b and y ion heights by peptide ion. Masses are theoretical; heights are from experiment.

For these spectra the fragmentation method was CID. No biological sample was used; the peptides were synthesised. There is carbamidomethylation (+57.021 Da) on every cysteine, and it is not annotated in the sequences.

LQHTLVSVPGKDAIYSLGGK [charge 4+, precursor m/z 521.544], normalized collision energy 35
1) Mz = 261.1557; rel = 300; ion = y_3
2) Mz = 312.6712; rel = 200; ion = y_6++
3) Mz = 346.7081; rel = 400; ion = b_6++
4) Mz = 369.2133; rel = 100; ion = y_7++
5) Mz = 374.2398; rel = 300; ion = y_4
6) Mz = 390.2242; rel = 500; ion = b_7++
7) Mz = 402.5557; rel = 3100; ion = y_12+++
8) Mz = 425.9067; rel = 1100; ion = b_12+++
9) Mz = 435.5785; rel = 200; ion = y_13+++
10) Mz = 439.7584; rel = 1700; ion = b_8++
11) Mz = 449.5858; rel = 300; ion = b_13+++
12) Mz = 461.2718; rel = 500; ion = y_5
13) Mz = 462.2453; rel = 200; ion = y_9++
14) Mz = 464.5891; rel = 300; ion = y_14+++
15) Mz = 487.2804; rel = 300; ion = b_14+++
16) Mz = 488.2847; rel = 200; ion = b_9++
17) Mz = 497.6120; rel = 300; ion = y_15+++
18) Mz = 554.8035; rel = 200; ion = y_11++
19) Mz = 570.6456; rel = 100; ion = b_16+++
20) Mz = 593.3406; rel = 200; ion = b_5
21) Mz = 603.3299; rel = 9999; ion = y_12++
22) Mz = 614.6755; rel = 200; ion = y_18+++
23) Mz = 624.3351; rel = 800; ion = y_6
24) Mz = 646.3546; rel = 100; ion = b_19+++
25) Mz = 652.8641; rel = 500; ion = y_13++
26) Mz = 657.3617; rel = 100; ion = y_19+++
27) Mz = 673.8750; rel = 500; ion = b_13++
28) Mz = 692.4090; rel = 300; ion = b_6
29) Mz = 696.3801; rel = 1899; ion = y_14++
30) Mz = 730.4170; rel = 600; ion = b_14++
31) Mz = 737.4192; rel = 100; ion = y_7
32) Mz = 745.9143; rel = 300; ion = y_15++
33) Mz = 779.4410; rel = 600; ion = b_7
34) Mz = 811.9487; rel = 100; ion = b_15++
35) Mz = 878.5094; rel = 400; ion = b_8

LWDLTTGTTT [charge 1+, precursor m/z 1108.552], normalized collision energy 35
1) Mz = 415.1976; rel = 1590; ion = b_3
2) Mz = 480.2300; rel = 1590; ion = y_5
3) Mz = 528.2817; rel = 682; ion = b_4
4) Mz = 581.2777; rel = 3408; ion = y_6
5) Mz = 629.3293; rel = 3408; ion = b_5
6) Mz = 694.3618; rel = 4545; ion = y_7
7) Mz = 730.3770; rel = 4545; ion = b_6
8) Mz = 787.3985; rel = 3408; ion = b_7
9) Mz = 809.3887; rel = 682; ion = y_8
10) Mz = 888.4462; rel = 9545; ion = b_8
11) Mz = 989.4938; rel = 9999; ion = b_9

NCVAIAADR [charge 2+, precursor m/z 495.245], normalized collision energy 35
1) Mz = 175.1190; rel = 400; ion = y_1
2) Mz = 275.0808; rel = 5297; ion = b_2
3) Mz = 290.1459; rel = 800; ion = y_2
4) Mz = 361.1830; rel = 1800; ion = y_3
5) Mz = 374.1493; rel = 5000; ion = b_3
6) Mz = 432.2201; rel = 4799; ion = y_4
7) Mz = 438.2238; rel = 800; ion = y_8++
8) Mz = 445.1864; rel = 2900; ion = b_4
9) Mz = 545.3042; rel = 3798; ion = y_5
10) Mz = 558.2704; rel = 1600; ion = b_5
11) Mz = 616.3413; rel = 9999; ion = y_6
12) Mz = 629.3076; rel = 900; ion = b_6
13) Mz = 700.3447; rel = 400; ion = b_7
14) Mz = 715.4097; rel = 8998; ion = y_7
15) Mz = 815.3716; rel = 300; ion = b_8

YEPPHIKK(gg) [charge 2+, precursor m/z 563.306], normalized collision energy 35
1) Mz = 293.1132; rel = 600; ion = b_2
2) Mz = 320.2005; rel = 500; ion = y_4++
3) Mz = 369.1845; rel = 100; ion = b_6++
4) Mz = 389.2507; rel = 100; ion = y_2
5) Mz = 417.2532; rel = 9999; ion = y_6++
6) Mz = 639.3937; rel = 100; ion = y_4
7) Mz = 736.4464; rel = 300; ion = y_5
8) Mz = 737.3617; rel = 200; ion = b_6
9) Mz = 833.4992; rel = 1600; ion = y_6

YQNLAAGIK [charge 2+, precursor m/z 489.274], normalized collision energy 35
1) Mz = 147.1128; rel = 200; ion = y_1
2) Mz = 230.1499; rel = 100; ion = y_5++
3) Mz = 260.1969; rel = 200; ion = y_2
4) Mz = 292.1292; rel = 4099; ion = b_2
5) Mz = 317.2183; rel = 500; ion = y_3
6) Mz = 388.2554; rel = 600; ion = y_4
7) Mz = 406.1721; rel = 500; ion = b_3
8) Mz = 407.7427; rel = 400; ion = y_8++
9) Mz = 459.2926; rel = 1400; ion = y_5
10) Mz = 519.2562; rel = 500; ion = b_4
11) Mz = 572.3766; rel = 900; ion = y_6
12) Mz = 590.2933; rel = 300; ion = b_5
13) Mz = 661.3304; rel = 200; ion = b_6
14) Mz = 686.4196; rel = 9999; ion = y_7
15) Mz = 718.3519; rel = 500; ion = b_7
16) Mz = 814.4781; rel = 700; ion = y_8
17) Mz = 831.4359; rel = 500; ion = b_8

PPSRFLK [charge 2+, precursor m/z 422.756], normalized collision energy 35
1) Mz = 147.1128; rel = 600; ion = y_1
2) Mz = 195.1128; rel = 200; ion = b_2
3) Mz = 293.1608; rel = 100; ion = b_5++
4) Mz = 325.7029; rel = 300; ion = y_5++
5) Mz = 349.7029; rel = 1800; ion = b_6++
6) Mz = 374.2292; rel = 9999; ion = y_6++
7) Mz = 407.2653; rel = 400; ion = y_3
8) Mz = 438.2459; rel = 200; ion = b_4
9) Mz = 585.3143; rel = 200; ion = b_5
10) Mz = 650.3984; rel = 1500; ion = y_5
11) Mz = 698.3984; rel = 2199; ion = b_6
12) Mz = 747.4512; rel = 7797; ion = y_6